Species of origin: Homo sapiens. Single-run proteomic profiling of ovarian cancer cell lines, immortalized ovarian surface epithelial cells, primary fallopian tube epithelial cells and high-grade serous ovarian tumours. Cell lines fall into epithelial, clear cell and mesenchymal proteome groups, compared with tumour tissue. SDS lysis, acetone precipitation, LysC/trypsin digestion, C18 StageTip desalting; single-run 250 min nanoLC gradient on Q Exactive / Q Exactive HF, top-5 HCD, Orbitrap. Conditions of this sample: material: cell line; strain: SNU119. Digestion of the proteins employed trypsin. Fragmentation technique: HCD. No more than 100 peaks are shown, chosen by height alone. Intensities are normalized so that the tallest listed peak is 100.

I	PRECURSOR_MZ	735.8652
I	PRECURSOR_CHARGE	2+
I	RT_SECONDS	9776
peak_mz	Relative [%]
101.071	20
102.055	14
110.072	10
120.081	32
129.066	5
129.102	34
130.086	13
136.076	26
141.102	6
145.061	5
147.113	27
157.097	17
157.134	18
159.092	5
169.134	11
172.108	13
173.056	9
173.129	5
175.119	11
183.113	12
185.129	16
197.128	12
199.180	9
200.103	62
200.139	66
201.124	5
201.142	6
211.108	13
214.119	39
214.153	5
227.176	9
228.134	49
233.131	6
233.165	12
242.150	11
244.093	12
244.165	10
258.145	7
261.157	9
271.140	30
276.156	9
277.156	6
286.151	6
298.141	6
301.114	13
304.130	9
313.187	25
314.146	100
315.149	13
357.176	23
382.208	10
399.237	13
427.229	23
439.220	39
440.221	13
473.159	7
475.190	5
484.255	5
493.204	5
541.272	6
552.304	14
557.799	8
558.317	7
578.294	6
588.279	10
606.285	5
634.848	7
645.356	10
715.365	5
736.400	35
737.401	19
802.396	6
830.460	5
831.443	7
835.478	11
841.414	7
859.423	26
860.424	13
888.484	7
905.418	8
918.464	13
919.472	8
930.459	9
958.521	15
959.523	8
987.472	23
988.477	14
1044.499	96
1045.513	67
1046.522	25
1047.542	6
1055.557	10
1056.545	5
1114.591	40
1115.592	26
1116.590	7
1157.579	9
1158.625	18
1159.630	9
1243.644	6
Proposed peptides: {"(carb)-GVNIGGAGSYIYEK": "99%"}
Modified residues: carbamylation on the N-terminus
Molecular formula: C65H99N17O22
Bond coverage: 12 of 13
Assigned peaks: y1 +K at 147.113, y2 +E at 276.156, y3 +Y at 439.220, y4 +I at 552.304, y5 +Y at 715.365, y6 +S at 802.396, y7 +G at 859.423, y8 +A at 930.459, y9 +G at 987.472, y10 +G at 1044.499, y11 +I at 1157.579, b2 +(carb)-GV at 200.103, b3 +N at 314.146, b4 +I at 427.229, b5 +G at 484.255, b6 +G at 541.272, y1-H2O at 129.102, y1-NH3 at 130.086, y2-H2O at 258.145, y7-H2O at 841.414, a2 at 172.108, a3 at 286.151, a4 at 399.237, IGG internal at 228.134, YIY internal at 440.221, immonium E at 102.055, immonium Y at 136.076, b3+i at 315.149, y7+i at 860.424, y9+i at 988.477